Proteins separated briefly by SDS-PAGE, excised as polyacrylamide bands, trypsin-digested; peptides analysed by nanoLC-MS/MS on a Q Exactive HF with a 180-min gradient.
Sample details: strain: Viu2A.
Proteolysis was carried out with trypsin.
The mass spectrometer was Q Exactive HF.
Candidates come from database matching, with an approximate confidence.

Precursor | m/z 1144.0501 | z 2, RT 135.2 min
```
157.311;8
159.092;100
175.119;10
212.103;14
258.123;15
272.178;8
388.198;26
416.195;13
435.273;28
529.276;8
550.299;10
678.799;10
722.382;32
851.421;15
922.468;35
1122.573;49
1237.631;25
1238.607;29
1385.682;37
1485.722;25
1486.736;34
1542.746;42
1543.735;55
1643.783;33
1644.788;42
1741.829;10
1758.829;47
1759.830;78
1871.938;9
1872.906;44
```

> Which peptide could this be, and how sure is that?
#1 GTAWLDTGTFDSLAEATDFIR (0.99)

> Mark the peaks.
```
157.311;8 ?
159.092;100 imm. W
175.119;10 y1
212.103;14 b3-H2O
258.123;15 int AW
272.178;8 ?
388.198;26 a4
416.195;13 b4
435.273;28 y3
529.276;8 b5
550.299;10 y4
678.799;10 ?
722.382;32 y6
851.421;15 y7
922.468;35 y8
1122.573;49 y10
1237.631;25 ?
1238.607;29 ?
1385.682;37 ?
1485.722;25 y13
1486.736;34 y13 M+1
1542.746;42 y14
1543.735;55 ?
1643.783;33 y15
1644.788;42 y15 M+1
1741.829;10 ?
1758.829;47 y16
1759.830;78 y16 M+1
1871.938;9 y17
1872.906;44 ?
```

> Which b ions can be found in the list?
b4 and b5.